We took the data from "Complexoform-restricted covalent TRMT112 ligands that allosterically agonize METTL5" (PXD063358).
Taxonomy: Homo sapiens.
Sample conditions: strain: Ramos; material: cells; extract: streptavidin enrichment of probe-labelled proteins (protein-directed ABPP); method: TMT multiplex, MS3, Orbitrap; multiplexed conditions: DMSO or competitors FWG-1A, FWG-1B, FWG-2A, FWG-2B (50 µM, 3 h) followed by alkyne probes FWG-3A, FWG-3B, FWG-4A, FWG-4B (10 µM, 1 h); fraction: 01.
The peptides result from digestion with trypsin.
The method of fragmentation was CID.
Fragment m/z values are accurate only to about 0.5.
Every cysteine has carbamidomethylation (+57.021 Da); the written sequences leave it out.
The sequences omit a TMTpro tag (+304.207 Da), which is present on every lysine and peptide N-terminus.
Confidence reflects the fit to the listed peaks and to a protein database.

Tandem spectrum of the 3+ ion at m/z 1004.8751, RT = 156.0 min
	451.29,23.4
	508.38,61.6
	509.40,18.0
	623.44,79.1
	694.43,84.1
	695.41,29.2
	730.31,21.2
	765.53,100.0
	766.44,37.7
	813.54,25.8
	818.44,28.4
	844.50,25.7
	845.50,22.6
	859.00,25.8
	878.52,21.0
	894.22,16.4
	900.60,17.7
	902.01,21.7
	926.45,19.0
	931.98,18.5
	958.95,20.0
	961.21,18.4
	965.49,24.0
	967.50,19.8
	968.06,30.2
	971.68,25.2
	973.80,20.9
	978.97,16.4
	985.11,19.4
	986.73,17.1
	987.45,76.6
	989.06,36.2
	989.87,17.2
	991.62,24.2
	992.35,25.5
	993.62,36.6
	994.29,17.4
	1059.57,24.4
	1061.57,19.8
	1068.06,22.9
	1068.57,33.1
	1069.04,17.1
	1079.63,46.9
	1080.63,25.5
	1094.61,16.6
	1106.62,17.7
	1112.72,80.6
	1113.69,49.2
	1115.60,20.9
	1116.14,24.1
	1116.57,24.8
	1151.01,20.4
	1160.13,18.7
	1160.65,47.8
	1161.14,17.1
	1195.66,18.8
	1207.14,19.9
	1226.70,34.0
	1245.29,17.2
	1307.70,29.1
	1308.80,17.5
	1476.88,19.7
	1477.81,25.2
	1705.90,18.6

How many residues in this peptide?
23 residues long.

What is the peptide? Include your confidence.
{"LFTFSLVNSYGTADINSLAADGK": "99%"}

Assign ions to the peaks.
765.53 = y5; 694.43 = y4; 1112.72 = b7; 623.44 = y3; 508.38 = y2; 1113.69 = b7 iso1; 1079.63 = y8; 766.44 = y5 iso1; 1226.70 = b8; 695.41 = y4 iso1; 1307.70 = y10; 818.44 = b12^2+; 813.54 = b4; 844.50 = b13-H2O^2+; 1080.63 = y8 iso1; 991.62 = y17-H2O^2+; 965.49 = y7; 451.29 = y1; 1068.06 = b17^2+; 902.01 = b14-H2O^2+; 878.52 = y6; 1115.60 = b18-H2O^2+; 967.50 = b15^2+; 1061.57 = y8-H2O; 1476.88 = b10; 1195.66 = b20^2+; 1160.13 = b19^2+; 1705.90 = b13; 509.40 = y2 iso1; 900.60 = b5; 1308.80 = y10 iso1; 1094.61 = b7-H2O; 894.22 = y15^2+

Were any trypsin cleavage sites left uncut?
Missed cleavages: none.

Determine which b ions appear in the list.
b4, b5, b7, b8, b10, b12, b13, b15, b17, b19 and b20.